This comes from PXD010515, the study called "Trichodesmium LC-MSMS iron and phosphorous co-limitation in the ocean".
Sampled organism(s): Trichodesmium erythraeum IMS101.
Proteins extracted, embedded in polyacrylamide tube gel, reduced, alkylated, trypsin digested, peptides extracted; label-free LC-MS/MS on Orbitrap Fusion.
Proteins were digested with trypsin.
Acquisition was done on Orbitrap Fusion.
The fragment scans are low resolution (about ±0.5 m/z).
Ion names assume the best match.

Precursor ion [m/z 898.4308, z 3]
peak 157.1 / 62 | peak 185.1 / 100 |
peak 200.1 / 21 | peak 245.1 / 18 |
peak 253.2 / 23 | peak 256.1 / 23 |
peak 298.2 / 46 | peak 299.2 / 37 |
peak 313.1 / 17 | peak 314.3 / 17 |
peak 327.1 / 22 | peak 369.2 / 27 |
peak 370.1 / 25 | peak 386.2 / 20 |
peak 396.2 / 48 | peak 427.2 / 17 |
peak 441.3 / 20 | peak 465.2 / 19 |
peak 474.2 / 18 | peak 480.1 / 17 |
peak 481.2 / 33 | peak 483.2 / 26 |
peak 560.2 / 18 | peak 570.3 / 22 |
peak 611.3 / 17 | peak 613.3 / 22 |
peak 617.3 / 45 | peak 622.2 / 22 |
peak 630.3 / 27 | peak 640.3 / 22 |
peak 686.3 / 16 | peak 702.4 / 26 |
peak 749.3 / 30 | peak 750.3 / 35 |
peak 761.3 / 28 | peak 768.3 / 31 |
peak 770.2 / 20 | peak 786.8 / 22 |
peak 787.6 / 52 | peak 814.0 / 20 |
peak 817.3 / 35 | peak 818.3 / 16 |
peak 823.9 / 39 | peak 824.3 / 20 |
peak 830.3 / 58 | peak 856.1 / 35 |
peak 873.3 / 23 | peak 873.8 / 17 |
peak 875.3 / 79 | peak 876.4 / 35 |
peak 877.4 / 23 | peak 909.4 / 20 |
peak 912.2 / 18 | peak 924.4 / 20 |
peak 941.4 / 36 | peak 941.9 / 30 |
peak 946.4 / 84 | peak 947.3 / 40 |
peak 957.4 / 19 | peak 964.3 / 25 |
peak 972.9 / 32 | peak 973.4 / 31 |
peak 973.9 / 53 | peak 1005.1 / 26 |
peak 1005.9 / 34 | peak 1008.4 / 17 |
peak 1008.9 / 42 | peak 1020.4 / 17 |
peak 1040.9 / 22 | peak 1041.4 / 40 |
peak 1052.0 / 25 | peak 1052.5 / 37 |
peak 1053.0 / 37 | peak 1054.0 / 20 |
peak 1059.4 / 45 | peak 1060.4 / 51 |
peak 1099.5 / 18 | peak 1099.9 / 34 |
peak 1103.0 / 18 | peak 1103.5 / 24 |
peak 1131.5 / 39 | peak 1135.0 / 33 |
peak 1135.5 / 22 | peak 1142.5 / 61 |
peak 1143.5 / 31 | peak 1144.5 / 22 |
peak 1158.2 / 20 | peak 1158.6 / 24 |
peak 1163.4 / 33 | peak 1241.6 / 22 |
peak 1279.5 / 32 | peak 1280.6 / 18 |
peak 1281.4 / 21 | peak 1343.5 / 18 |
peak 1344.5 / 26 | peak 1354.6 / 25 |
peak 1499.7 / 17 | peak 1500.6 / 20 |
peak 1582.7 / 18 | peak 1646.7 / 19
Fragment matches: a2 or y1-H2O at 157.1 | b2 at 185.1 | b3 at 298.2 | b4 at 369.2 | y3 at 386.2 | y5 at 560.2 | y6 at 617.3 | y8 at 761.3 | y17^2+ at 856.1 | y10 at 875.3 | y10 isotope at 876.4 | y19^2+ at 941.4 | y11 at 946.4 | y11 isotope at 947.3 | y21^2+ at 1005.1 | y22^2+ at 1040.9 | y12 at 1059.4 | y24^2+ at 1135.0 | y25^2+ at 1163.4 | y14 at 1343.5
Call: IALAGTSAGAAVM[+15.9949]GYHM[+15.9949]IAGGGSGSSPNR [0.99]
PTMs: oxidation on M13 and oxidation on M17 | Elemental formula: C111H181N35O39S2 | Monoisotopic mass: 2692.2697 Da | Mass error: +0.3 ppm | Explained intensity: 28% | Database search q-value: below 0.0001 | Source protein: Cyanophycinase (Tery_1964, Q113V8) | Organism: Trichodesmium erythraeum | Observed mass: 2692.271 Da | Order not shown by the fragments: I1-A2, T6-S7, G9-A10, A11-V12, M13-Y15, H16-M17, G22-S23, P27-R29